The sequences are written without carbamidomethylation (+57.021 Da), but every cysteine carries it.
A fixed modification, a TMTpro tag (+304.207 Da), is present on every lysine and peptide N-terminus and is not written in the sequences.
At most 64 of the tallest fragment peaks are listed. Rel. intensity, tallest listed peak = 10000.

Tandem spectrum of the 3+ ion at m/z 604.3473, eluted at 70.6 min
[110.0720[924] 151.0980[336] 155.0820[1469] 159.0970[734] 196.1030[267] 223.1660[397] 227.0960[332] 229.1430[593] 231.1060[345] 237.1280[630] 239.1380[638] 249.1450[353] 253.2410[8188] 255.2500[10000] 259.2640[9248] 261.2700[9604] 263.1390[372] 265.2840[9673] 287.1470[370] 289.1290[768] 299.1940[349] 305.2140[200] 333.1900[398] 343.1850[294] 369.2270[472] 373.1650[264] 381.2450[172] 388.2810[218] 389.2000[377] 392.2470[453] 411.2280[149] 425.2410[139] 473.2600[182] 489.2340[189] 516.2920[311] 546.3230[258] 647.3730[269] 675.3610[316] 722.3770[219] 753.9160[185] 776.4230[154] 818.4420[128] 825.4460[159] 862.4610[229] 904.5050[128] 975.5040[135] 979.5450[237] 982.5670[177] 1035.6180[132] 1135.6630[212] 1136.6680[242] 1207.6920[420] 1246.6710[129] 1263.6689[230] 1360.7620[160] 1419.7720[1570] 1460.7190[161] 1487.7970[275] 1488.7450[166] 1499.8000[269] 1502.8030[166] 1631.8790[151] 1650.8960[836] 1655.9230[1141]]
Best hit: SPGETSKPRPF
Confidence: moderate
Not ruled out: -
Precursor neutral mass: 1810.020 Da
Fragment matches:
y2 +PF: 263.14
y4 +PR: 516.29
y6 +SK: 1035.62
y7 +T: 1136.67
y10 +PGE: 1419.77
b1 +S: 392.25
b3 +PG: 546.32
b4 +E: 675.36
b5 +T: 776.42
cleaved tag: 305.21

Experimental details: The sample comes from Cricetulus griseus. The sample: run type: fraction series; strain: CHO-K1 GS; material: cells; extract: tryptic peptides, high pH reversed-phase fraction; fraction: fraction 3. For digestion, trypsin was used. Acquisition instrument: timsTOF Pro.